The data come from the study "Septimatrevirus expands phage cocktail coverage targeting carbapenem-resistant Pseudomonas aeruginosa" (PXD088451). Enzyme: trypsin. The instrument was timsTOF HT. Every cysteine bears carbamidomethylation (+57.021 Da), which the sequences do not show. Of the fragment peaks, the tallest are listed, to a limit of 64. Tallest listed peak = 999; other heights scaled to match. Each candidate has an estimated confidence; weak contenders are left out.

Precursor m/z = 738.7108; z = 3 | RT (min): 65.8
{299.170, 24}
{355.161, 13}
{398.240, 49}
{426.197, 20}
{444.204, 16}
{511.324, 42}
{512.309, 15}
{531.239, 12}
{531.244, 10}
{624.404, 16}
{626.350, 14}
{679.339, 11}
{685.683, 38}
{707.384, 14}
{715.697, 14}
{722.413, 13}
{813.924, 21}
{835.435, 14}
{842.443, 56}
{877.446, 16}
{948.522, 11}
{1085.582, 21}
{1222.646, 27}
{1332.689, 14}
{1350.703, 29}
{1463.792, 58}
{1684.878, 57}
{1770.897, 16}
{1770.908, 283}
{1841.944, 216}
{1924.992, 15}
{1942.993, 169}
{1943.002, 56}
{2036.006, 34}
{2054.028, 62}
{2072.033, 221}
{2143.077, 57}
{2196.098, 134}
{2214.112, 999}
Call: AAETASGYIQHHLQNLTFGR
How sure: very strong
PTMs: none; Elemental formula: C97H148N30O30; Matched intensity: 81%; Observed mass: 2213.111 Da; Residues the ladder does not order: N15-R20
Matched peaks: 355.161 [b4-H2O] | 426.197 [b5-H2O] | 444.204 [b5] | 531.239 [b6] | 707.384 [y6] | 813.924 [y13++] | 835.435 [y7] | 842.443 [y14++] | 877.446 [y15-NH3++] | 948.522 [y8] | 1085.582 [y9] | 1222.646 [y10] | 1332.689 [y11-H2O] | 1350.703 [y11] | 1463.792 [y12] | 1770.908 [y15] | 1841.944 [y16] | 1924.992 [y17-H2O] | 1942.993 [y17] | 2054.028 [y18-H2O] | 2072.033 [y18] | 2143.077 [y19] | 2214.112 [p]